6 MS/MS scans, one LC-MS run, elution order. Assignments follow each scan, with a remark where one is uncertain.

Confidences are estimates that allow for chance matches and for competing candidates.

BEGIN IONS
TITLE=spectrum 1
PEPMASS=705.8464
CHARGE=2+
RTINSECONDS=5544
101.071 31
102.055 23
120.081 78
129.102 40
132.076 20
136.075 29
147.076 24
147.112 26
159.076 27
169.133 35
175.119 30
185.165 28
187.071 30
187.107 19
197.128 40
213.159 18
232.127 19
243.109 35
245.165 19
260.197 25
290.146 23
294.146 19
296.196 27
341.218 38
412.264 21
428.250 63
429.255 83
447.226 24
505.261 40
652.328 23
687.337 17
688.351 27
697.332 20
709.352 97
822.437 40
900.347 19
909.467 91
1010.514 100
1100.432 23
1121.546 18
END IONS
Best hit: ASNQTSLGFGAT(fo)TK (weak) / ASNQTSLGFGATT(fo)K (weak)
The peaks do not settle the modification site.
Ion assignments for the first candidate: 147.112 -> y1 +K; 505.261 -> y5; 652.328 -> y6 +F; 709.352 -> y7 +G; 822.437 -> y8 +L; 909.467 -> y9 +S; 1010.514 -> y10 +T; 159.076 -> b2 +AS; 129.102 -> y1-H2O; 1121.546 -> y11-NH3; 697.332 -> parent-NH3^2; 101.071 -> imm. Q; 120.081 -> imm. F

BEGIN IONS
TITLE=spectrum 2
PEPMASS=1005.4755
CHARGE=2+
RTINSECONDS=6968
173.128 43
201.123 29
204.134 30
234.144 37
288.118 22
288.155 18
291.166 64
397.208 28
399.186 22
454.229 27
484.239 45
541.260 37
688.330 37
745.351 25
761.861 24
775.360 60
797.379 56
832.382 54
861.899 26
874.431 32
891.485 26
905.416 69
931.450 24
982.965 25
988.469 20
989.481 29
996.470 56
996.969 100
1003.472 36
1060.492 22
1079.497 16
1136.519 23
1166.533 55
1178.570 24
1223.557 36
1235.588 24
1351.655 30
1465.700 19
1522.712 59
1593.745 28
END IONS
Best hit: not identified

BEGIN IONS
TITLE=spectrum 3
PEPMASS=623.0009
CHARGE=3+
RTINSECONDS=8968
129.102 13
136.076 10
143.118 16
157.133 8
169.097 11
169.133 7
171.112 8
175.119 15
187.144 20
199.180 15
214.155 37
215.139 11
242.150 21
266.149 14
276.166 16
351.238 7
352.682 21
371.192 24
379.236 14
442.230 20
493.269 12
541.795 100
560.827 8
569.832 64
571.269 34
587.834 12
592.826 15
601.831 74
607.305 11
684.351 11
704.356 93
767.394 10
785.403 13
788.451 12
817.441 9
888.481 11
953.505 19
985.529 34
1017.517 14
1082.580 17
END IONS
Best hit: (cam)-AIEAELTPPALPTTETR (moderate)
Ion assignments: 175.119 -> y1 +R; 276.166 -> y2 +T; 607.305 -> y5 +TTE; 704.356 -> y6 +P; 352.682 -> y6^2; 817.441 -> y7 +L; 888.481 -> y8 +A; 985.529 -> y9 +P; 493.269 -> y9^2; 1082.580 -> y10 +P; 541.795 -> y10^2; 242.150 -> b2 +(cam)-AI; 371.192 -> b3 +E; 442.230 -> b4 +A; 571.269 -> b5 +E; 684.351 -> b6 +L; 785.403 -> b7 +T; 767.394 -> b7-H2O; 214.155 -> a2; 169.097 -> internal-PA; 187.144 -> internal-LT-CO; 215.139 -> internal-LT; 266.149 -> internal-PPA; 379.236 -> internal-PPAL

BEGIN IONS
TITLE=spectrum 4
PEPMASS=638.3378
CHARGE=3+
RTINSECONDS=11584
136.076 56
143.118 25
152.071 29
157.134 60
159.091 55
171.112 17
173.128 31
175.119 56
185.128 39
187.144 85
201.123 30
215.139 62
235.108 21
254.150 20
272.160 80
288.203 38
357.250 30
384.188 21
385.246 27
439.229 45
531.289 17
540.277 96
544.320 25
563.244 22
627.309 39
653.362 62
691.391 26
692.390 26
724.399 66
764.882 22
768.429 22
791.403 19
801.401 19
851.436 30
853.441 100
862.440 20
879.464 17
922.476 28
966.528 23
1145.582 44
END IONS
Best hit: not identified

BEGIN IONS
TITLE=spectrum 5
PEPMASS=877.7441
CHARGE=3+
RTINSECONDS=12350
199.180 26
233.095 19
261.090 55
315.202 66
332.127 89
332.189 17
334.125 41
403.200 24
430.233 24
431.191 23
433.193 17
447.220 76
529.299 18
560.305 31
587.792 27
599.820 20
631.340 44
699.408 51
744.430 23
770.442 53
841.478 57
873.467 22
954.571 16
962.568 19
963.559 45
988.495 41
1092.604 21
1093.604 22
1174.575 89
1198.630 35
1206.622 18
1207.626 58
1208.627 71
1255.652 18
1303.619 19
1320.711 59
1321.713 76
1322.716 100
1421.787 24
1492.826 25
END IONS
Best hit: TM(ox)C(cam)TFLGASTQLEPEDLDLSMVR picked at isotope +1 (weak)
Ion assignments: 1174.575 -> y10; 587.792 -> y10^2; 1303.619 -> y11 +E

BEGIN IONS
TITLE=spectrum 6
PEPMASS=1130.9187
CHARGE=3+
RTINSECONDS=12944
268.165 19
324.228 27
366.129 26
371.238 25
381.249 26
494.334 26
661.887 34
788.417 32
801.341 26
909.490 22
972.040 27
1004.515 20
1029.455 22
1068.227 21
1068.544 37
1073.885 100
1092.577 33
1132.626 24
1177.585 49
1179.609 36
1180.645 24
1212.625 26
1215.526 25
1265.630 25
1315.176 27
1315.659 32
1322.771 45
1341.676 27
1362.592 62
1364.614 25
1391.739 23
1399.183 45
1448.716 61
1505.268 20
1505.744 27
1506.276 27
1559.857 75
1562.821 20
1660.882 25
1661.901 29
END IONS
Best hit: GIPLIVDNTLGAC(cam)GALMRPIDHGADVVVESATK picked at isotope +1 (weak)
Ion assignments: 1212.625 -> y12; 1177.585 -> y23^2; 1341.676 -> y26^2 +NTL; 1399.183 -> y27^2 +D; 1448.716 -> y28^2 +V; 1505.268 -> y29^2 +I; 1073.885 -> y31^3 +PL; 268.165 -> b3 +GIP; 381.249 -> b4 +L; 494.334 -> b5 +I; 324.228 -> internal-IPL

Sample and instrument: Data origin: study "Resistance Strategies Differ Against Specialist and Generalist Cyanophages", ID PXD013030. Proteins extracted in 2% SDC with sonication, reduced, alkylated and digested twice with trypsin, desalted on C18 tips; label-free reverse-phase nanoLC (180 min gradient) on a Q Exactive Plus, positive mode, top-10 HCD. Sample details: organism: Synechococcus; treatment: cyanophage infection. Peptides were produced with trypsin as the protease. Peptide fragmentation: HCD.